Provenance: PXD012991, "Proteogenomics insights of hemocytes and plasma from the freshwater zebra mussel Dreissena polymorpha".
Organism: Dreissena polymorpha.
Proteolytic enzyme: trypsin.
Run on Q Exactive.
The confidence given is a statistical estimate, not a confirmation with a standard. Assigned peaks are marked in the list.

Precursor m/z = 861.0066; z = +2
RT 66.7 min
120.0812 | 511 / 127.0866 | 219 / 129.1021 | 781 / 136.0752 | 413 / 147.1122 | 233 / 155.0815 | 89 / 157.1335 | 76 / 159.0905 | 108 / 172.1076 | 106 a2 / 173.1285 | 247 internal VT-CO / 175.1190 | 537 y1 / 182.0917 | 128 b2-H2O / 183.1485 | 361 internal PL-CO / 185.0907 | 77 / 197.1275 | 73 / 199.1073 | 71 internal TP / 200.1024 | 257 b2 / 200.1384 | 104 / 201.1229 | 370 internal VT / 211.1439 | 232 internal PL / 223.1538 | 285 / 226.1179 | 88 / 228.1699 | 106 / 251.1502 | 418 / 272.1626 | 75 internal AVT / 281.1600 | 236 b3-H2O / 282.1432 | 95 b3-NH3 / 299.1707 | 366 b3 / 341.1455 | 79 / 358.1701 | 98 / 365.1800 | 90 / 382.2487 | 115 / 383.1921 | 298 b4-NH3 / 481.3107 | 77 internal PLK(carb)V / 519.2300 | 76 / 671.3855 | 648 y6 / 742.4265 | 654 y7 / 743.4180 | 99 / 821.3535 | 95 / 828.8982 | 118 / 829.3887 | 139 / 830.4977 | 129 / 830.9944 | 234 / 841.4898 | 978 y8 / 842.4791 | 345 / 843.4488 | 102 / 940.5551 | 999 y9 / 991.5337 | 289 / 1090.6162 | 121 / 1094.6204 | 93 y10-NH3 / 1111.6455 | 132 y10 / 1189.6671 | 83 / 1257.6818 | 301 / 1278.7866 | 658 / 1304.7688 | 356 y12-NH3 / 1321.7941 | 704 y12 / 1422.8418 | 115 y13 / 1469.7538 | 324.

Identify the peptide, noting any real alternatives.
QAVTPLK(carb)VVAPNTALR (very likely)

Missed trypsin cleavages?
No.

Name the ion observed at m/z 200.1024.
That peak, m/z 200.1024, is b2: the first 2 residues (QA), charge 1+.

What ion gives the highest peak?
The peak at m/z 940.5551 is y9: the last 9 residues (VVAPNTALR), charge 1+.

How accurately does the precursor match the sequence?
That is an error of -0.5 ppm, since the calculated m/z is 861.0071.